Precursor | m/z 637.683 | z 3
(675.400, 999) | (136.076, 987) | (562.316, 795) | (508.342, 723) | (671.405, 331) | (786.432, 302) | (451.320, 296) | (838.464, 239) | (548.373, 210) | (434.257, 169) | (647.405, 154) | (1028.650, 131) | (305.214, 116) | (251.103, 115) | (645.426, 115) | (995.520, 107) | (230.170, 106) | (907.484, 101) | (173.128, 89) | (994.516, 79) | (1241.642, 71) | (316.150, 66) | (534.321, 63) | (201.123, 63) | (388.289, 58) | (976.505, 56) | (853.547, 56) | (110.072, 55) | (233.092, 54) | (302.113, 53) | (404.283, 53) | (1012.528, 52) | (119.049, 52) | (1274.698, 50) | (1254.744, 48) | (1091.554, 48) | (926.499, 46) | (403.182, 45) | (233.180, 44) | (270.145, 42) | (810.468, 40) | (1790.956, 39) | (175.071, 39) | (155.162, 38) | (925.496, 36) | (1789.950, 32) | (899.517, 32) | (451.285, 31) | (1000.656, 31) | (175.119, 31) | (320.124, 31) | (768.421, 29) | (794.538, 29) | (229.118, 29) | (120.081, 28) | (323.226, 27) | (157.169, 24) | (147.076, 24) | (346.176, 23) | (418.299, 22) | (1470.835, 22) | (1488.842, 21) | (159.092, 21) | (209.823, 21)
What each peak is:
ion	m/z
y1+	451.320
y2+	508.342
y3+	671.405
y4+	786.432
y5+	899.517
b1+	434.257
b2+	562.316
b3+	675.400
b4+	838.464
b5+	925.496
b6+	1012.528
y4-H2O+	768.421
b5-H2O+	907.484
b6-H2O+	994.516
a2+	534.321
a3+	647.405
a4+	810.468
internal-SS-CO	147.076
internal-SL-CO	173.128
internal-SS	175.071
internal-SL	201.123
internal-LD	229.118
internal-YS-H2O	233.092
internal-YS	251.103
internal-SLD	316.150
internal-SSLD	403.182
imm Y	136.076
whole tag	305.214
Match: (+304.21)-EQIYSSLDYGK(+304.21)
Conf.: 99%
Modified residues: a TMTpro tag on the N-terminus and a TMTpro tag on K11 | Monoisotopic mass: 1910.0282 Da | Matched intensity: 76% | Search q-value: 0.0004 | Species: Python bivittatus | Neutral mass: 1910.027 Da | Order not fixed by the main ion series: none

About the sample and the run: This one is from Python bivittatus. The digesting enzyme was trypsin. Instrument for these spectra: Q Exactive HF-X. Processing: isotope clusters collapsed and converted to charge 1; other peaks left as measured.